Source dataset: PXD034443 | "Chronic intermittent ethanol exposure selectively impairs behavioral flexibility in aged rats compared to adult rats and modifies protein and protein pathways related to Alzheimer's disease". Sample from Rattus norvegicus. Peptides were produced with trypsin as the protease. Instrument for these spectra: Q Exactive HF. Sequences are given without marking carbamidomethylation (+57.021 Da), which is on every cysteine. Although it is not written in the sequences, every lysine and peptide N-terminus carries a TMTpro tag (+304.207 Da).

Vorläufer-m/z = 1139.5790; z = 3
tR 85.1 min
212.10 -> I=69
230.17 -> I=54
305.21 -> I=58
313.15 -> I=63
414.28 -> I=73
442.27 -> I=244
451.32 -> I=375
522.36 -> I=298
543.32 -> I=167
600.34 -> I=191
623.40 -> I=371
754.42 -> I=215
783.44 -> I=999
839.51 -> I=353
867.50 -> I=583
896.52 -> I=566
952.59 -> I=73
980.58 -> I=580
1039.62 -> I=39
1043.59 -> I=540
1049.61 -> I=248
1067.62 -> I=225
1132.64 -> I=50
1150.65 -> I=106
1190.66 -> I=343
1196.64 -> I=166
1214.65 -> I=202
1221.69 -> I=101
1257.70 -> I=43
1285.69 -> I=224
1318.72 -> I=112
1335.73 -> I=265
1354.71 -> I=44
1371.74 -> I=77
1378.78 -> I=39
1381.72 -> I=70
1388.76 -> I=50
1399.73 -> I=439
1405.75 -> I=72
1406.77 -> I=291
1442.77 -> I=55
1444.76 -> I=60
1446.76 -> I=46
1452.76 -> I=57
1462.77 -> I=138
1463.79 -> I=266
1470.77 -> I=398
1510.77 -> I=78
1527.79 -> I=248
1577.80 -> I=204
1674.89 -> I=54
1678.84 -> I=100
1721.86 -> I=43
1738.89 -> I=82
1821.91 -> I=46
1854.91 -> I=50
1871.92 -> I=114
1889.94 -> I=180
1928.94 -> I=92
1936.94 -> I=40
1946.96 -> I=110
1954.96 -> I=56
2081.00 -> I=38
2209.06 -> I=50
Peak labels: 451.32: y1 +K, 522.36: y2 +A, 623.40: y3 +T, 783.44: y4 +C, 896.52: y5 +I, 1043.59: y6 +F, 1190.66: y7 +F, 1318.72: y8 +Q, 1405.75: y9 +S, 1462.77: y10 +G, 1577.80: y11 +N[Deamidated], 1678.84: y12 +T, 1889.94: y14 +PN, 1946.96: y15 +G, 442.27: b1 +H, 543.32: b2 +T, 600.34: b3 +G, 754.42: b5 +PG, 867.50: b6 +I, 980.58: b7 +L, 1067.62: b8 +S, 1214.65: b9 +M[Oxidation], 1285.69: b10 +A, 1399.73: b11 +N, 1470.77: b12 +A, 1527.79: b13 +G, 1738.89: b15 +PN, 1954.96: b17 +TN[Deamidated], 1444.76: y10-H2O, 1871.92: y14-H2O, 1928.94: y15-H2O, 1049.61: b8-H2O, 1150.65: b9-CH4SO, 1196.64: b9-H2O, 1221.69: b10-CH4SO, 1335.73: b11-CH4SO, 1381.72: b11-H2O, 1406.77: b12-CH4SO, 1452.76: b12-H2O, 1463.79: b13-CH4SO, 1510.77: b13-NH3, 1674.89: b15-CH4SO, 1721.86: b15-NH3, 1821.91: b16-H2O, 1936.94: b17-H2O, 2081.00: b19-H2O, 2209.06: b20-H2O, 414.28: a1, 839.51: a6, 952.59: a7, 1039.62: a8, 1257.70: a10, 1371.74: a11, 1442.77: a12, 212.10: internal PN, 313.15: internal PNT, 305.21: whole tag
Putative IDs:
1) HTGPGILSM[Oxidation]ANAGPNTN[Deamidated]GSQFFICTAK, probability 99%
Modifications: oxidation on M9 and deamidation on N17
Backbone bonds with an ion: 24 of 26
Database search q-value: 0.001
Order not fixed by the main ion series: P4-G5, P14-N15